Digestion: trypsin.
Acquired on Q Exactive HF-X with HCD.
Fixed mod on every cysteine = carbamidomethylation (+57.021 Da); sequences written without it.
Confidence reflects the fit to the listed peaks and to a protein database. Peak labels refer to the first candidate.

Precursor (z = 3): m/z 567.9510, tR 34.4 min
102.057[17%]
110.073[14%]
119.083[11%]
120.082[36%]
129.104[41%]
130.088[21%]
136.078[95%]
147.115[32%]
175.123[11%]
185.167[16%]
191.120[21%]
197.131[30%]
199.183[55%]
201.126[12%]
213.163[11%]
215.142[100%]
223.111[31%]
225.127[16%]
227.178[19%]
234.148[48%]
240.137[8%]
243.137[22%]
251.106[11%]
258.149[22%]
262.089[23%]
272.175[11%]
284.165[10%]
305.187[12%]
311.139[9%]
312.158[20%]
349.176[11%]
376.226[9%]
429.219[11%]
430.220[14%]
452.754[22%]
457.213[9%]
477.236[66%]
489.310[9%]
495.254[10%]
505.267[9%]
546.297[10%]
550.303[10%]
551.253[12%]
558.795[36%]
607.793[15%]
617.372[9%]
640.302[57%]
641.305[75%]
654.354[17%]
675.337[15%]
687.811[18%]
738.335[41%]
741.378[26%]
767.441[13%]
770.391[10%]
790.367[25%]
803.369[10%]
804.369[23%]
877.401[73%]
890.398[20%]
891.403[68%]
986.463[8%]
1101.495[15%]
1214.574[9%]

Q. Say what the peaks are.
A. 147.115 is y1, 505.267 is y5, 770.391 is y7, 986.463 is y9, 1101.495 is y10, 551.253 is y10++, 1214.574 is y11, 607.793 is y11++, 687.811 is y12++, 738.335 is y13++, 227.178 is b2, 129.104 is y1-H2O, 130.088 is y1-NH3, 258.149 is y2-H2O, 641.305 is b11-NH3++, 199.183 is a2, 102.057 is immonium E, 110.073 is immonium H

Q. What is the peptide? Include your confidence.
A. LLTCIDSEHQTGAEK (confidence 0.99)

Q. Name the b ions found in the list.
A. b2.

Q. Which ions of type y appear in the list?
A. y1, y5, y7, y9, y10, y11, y12 and y13.

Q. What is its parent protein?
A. histidine kinase (RAK27_01990, A0AAW9K1Y0, Carnobacterium maltaromaticum), residues 251 to 265.

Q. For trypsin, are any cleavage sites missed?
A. Zero missed sites.